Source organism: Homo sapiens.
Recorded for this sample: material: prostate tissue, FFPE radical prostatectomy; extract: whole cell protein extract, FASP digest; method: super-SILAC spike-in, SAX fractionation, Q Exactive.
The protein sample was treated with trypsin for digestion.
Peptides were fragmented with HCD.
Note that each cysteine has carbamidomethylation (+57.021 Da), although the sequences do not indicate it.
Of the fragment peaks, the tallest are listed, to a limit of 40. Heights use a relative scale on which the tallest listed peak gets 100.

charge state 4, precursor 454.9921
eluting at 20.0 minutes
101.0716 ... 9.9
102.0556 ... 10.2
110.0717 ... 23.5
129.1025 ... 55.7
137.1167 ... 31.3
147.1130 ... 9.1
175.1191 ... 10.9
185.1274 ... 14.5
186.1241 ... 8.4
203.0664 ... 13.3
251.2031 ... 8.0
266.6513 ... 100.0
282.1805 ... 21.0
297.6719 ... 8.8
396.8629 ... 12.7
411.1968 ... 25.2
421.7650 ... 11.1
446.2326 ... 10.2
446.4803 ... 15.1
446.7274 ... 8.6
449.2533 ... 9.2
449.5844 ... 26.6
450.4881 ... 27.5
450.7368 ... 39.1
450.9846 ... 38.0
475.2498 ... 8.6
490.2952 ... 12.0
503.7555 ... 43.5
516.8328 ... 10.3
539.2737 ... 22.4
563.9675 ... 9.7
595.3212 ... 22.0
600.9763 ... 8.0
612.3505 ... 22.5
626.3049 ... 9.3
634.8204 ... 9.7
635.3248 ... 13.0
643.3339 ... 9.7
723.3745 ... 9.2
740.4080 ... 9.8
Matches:
#1 QIRVDQAGKSSDNRSR [high]
PTMs: none
Molecular formula: C71H125N29O27
Precursor error: +5.1 ppm
Intensity explained: 59%
Protein: Cold-inducible RNA-binding protein (CIRBP, Q14011)
Location: 76-91
Taxon: Homo sapiens
Neutral mass: 1815.939 Da
Order not fixed by the main ion series: Q1-D5, S10-D12, N13-S15
Fragment annotation:
101.0716 ... 9.9 [a(1)]
102.0556 ... 10.2 [n/a]
110.0717 ... 23.5 [n/a]
129.1025 ... 55.7 [n/a]
137.1167 ... 31.3 [n/a]
147.1130 ... 9.1 [n/a]
175.1191 ... 10.9 [y(1)]
185.1274 ... 14.5 [n/a]
186.1241 ... 8.4 [int. GK]
203.0664 ... 13.3 [int. SD]
251.2031 ... 8.0 [n/a]
266.6513 ... 100.0 [y(4)^2+]
282.1805 ... 21.0 [n/a]
297.6719 ... 8.8 [b(5)-18^2+]
396.8629 ... 12.7 [n/a]
411.1968 ... 25.2 [y(7)^2+]
421.7650 ... 11.1 [n/a]
446.2326 ... 10.2 [n/a]
446.4803 ... 15.1 [n/a]
446.7274 ... 8.6 [n/a]
449.2533 ... 9.2 [n/a]
449.5844 ... 26.6 [n/a]
450.4881 ... 27.5 [precursor-18^4+]
450.7368 ... 39.1 [precursor-17^4+]
450.9846 ... 38.0 [precursor-17^4+ isotope]
475.2498 ... 8.6 [y(8)^2+]
490.2952 ... 12.0 [n/a]
503.7555 ... 43.5 [y(9)^2+]
516.8328 ... 10.3 [n/a]
539.2737 ... 22.4 [y(10)^2+]
563.9675 ... 9.7 [n/a]
595.3212 ... 22.0 [b(5)-17]
600.9763 ... 8.0 [n/a]
612.3505 ... 22.5 [b(5)]
626.3049 ... 9.3 [n/a]
634.8204 ... 9.7 [b(12)-17^2+]
635.3248 ... 13.0 [b(12)-17^2+ isotope]
643.3339 ... 9.7 [b(12)^2+]
723.3745 ... 9.2 [b(6)-17]
740.4080 ... 9.8 [b(6)]